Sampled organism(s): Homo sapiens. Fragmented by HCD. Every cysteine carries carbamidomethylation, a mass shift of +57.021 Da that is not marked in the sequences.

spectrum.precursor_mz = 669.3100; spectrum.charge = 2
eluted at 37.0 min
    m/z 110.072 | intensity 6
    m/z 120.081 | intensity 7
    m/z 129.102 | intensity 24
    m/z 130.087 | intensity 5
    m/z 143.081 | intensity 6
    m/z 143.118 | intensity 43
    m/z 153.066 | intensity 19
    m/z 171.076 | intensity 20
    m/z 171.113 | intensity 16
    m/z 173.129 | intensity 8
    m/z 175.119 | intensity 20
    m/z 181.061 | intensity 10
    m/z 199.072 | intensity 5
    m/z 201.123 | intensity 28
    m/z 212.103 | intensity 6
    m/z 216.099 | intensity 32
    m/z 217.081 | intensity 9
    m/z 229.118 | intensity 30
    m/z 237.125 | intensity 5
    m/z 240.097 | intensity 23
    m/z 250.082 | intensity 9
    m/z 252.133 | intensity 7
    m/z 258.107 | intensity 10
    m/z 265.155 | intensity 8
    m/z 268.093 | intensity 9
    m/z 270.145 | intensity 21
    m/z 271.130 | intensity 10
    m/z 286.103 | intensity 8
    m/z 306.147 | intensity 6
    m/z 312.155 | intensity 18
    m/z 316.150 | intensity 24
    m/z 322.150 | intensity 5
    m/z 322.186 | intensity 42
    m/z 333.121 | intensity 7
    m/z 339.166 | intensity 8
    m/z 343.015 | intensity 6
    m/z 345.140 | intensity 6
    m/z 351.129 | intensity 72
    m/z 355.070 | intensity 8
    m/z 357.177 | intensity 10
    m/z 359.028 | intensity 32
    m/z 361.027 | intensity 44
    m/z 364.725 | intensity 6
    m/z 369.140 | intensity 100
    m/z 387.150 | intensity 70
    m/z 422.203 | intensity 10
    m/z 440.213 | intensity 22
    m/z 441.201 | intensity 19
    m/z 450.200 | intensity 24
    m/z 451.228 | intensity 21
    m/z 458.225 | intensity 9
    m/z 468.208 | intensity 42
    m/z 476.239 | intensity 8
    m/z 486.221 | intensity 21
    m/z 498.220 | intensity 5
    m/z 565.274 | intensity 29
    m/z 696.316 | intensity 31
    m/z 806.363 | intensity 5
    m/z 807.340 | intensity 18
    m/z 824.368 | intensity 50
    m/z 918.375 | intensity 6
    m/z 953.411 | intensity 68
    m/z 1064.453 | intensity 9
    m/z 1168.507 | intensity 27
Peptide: (+42.01)-ITQEQMNEFR [0.99]
Calculated monoisotopic mass: 1336.6082 Da
Explained intensity: 26%
Organism: Homo sapiens
Observed mass: 1336.605 Da
Peak labels: 120.08 (F immonium); 175.12 (y1); 322.19 (y2); 451.23 (y3); 468.21 (y7-H2O++); 565.27 (y4); 696.32 (y5); 806.36 (y6-H2O); 807.34 (y6-NH3); 824.37 (y6); 953.41 (y7); 1064.45 (y8-NH3)